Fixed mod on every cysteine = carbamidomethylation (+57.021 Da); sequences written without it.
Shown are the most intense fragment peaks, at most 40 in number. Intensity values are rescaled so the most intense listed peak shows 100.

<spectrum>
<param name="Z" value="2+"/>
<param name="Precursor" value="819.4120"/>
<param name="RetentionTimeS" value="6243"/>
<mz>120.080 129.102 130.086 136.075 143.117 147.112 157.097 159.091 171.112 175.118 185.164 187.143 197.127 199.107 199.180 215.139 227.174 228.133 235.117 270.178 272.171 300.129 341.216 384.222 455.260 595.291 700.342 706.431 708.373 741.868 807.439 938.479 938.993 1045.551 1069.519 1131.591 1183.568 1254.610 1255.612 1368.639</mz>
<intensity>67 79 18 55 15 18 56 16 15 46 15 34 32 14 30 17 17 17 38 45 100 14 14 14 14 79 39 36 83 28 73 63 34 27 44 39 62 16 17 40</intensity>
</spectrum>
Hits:
  [Carbamyl]-LINANMMVLGHEPR: 99%
Chemical formula: C69H116N22O20S2 | Monoisotopic mass: 1636.8178 Da | Mass error: -5.1 ppm | Share of listed intensity explained: 63% | Cleavages seen: 11 of 13 | Residues the ladder does not order: G10-E12
Annotated peaks: y2 272.171; y6 708.373; y5 595.291; a1 129.102; y7 807.439; y8 938.479; y10 1183.568; b1 157.097; y1 175.118; b2 270.178; y9 1069.519; y12 1368.639; b6 700.342; y11 isotope 1255.612; int. IN 228.133; y11 1254.610; int. LG 171.112; int. LG-CO 143.117; int. NAN 300.129; b3 384.222; b4 455.260

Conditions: The sample comes from Homo sapiens. Sample conditions: run type: fraction series; strain: HEK293; material: cells; dose: 1 mg peptide; fraction: 03. The protease used was trypsin. Fragmentation = HCD.